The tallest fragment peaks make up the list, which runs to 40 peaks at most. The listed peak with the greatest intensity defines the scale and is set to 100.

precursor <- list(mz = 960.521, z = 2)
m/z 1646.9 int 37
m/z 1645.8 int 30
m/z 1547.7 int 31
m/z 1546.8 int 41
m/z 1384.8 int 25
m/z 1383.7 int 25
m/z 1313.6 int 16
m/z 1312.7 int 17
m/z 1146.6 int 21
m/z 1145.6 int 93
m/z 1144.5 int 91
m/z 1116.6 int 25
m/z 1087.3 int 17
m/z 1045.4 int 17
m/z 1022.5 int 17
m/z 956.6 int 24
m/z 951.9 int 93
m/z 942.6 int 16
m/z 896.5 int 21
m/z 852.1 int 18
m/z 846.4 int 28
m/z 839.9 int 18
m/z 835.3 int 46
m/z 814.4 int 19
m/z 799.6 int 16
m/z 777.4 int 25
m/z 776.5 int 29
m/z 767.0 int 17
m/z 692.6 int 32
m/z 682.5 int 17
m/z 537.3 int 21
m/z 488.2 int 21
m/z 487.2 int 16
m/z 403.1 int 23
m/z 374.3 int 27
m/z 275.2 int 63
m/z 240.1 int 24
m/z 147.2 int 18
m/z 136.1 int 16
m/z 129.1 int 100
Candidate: VEVNDRQGFVPAAYVKK
Estimated confidence: 99%
Chemical formula: C87H138N24O25
Theoretical neutral mass: 1919.0265 Da
Share of listed intensity explained: 65%
Bond coverage: 10 of 16
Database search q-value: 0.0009
Protein's organism: Mus musculus
Precursor neutral mass: 1919.027 Da
Order taken from the database: V1-E2, V3-D5, R6-G8, P11-A12
Labelled peaks: 129.1 [y1-H2O], 136.1 [immonium Y], 147.2 [y1], 275.2 [y2], 374.3 [y3], 537.3 [y4], 682.5 [y12 2+], 692.6 [b13 2+], 776.5 [y7], 846.4 [y15 2+], 951.9 [precursor-H2O 2+], 1022.5 [y9], 1045.4 [b9], 1116.6 [a10], 1144.5 [b10], 1312.7 [b12], 1313.6 [b12 isotope], 1383.7 [b13], 1384.8 [b13 isotope], 1546.8 [b14], 1547.7 [b14 isotope], 1645.8 [b15], 1646.9 [b15 isotope]

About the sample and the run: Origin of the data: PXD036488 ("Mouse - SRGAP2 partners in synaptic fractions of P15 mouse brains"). Sample source (organism): Mus musculus. enzyme=trypsin. Mass spectrometer: Orbitrap Fusion. Fragmentation method: HCD. Fragments were measured at unit resolution, so match them within 0.5 m/z.